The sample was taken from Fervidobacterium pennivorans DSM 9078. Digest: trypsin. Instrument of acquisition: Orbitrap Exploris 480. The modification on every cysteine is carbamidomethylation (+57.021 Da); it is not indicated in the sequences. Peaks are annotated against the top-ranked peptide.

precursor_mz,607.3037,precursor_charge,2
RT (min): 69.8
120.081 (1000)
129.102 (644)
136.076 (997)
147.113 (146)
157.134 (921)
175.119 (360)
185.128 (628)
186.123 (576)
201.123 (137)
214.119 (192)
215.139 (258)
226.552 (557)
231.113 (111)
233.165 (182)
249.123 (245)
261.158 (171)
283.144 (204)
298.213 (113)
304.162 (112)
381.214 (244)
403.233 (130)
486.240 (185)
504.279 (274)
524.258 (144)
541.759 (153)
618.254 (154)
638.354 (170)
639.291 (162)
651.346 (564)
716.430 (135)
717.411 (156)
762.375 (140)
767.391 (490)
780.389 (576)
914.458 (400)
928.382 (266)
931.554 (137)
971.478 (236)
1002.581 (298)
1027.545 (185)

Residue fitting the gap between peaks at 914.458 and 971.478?
Spacing 57.020 -> glycine (G), residue mass 57.021.

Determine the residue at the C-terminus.
Arginine (R)

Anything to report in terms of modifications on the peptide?
No, nothing to report.

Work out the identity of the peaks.
175.119 is y(1) +R, 524.258 is y(3) +YW, 639.291 is y(4) +D, 767.391 is y(5) +K, 914.458 is y(6) +F, 971.478 is y(7) +G, 486.240 is y(7)²⁺, 541.759 is y(8)-H2O²⁺, 215.139 is a(2), 120.081 is imm F, 136.076 is imm Y

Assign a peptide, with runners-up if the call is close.
LEGFKDYWR
ID confidence: 0.99

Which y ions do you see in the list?
y1, y3, y4, y5, y6 and y7.

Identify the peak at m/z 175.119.
The peak at m/z 175.119 is assigned to y(1), which represents the last residue (R), charge 1+.

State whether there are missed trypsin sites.
After K5; 1 in total.

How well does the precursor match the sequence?
We calculate m/z 607.3037, so the error is +0.1 ppm.